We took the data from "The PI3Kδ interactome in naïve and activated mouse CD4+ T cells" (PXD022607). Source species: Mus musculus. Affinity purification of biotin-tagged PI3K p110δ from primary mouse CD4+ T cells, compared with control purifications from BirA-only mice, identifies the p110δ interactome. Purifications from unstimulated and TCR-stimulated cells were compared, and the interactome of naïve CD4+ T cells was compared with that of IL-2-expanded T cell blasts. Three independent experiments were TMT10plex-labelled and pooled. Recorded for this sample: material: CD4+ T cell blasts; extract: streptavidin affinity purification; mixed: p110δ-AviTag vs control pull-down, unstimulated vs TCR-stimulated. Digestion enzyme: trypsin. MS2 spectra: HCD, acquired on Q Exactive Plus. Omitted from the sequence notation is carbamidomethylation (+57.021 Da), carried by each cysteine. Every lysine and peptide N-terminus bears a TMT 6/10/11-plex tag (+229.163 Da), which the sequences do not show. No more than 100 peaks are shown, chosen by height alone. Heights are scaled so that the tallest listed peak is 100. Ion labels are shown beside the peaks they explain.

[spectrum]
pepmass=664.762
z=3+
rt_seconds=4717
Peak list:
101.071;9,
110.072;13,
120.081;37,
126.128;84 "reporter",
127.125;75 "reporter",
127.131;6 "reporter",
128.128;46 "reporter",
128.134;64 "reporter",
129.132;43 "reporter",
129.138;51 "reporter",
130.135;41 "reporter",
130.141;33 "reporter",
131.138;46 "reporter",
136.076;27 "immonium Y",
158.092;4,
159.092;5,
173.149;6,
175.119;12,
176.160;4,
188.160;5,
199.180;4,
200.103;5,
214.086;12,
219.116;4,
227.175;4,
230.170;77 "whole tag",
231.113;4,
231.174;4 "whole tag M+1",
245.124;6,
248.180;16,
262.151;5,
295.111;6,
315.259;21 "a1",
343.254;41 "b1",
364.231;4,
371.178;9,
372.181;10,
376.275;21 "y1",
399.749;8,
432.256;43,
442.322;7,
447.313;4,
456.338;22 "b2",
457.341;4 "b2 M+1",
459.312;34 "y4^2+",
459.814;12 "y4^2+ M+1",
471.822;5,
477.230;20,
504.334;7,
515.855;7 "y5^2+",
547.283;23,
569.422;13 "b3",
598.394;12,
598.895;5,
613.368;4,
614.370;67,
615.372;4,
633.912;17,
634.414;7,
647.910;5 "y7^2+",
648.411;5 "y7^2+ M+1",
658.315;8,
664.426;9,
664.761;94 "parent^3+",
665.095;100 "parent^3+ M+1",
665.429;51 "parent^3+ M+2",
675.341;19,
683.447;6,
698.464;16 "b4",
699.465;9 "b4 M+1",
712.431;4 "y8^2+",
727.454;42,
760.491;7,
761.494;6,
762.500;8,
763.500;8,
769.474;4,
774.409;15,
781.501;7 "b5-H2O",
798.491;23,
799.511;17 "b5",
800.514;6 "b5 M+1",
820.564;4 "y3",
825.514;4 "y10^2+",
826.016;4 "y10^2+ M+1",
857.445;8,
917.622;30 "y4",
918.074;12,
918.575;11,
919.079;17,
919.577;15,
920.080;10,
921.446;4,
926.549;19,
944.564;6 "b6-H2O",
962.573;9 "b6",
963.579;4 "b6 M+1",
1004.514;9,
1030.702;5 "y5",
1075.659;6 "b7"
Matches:
#1 LLLETYLPSKK, 99%
PTMs: only the fixed ones; Intensity explained: 63%; Cleavages seen: 9 of 10; Taxon: Mus musculus; Neutral mass: 1991.264 Da; Residues the ladder does not order: S9-K10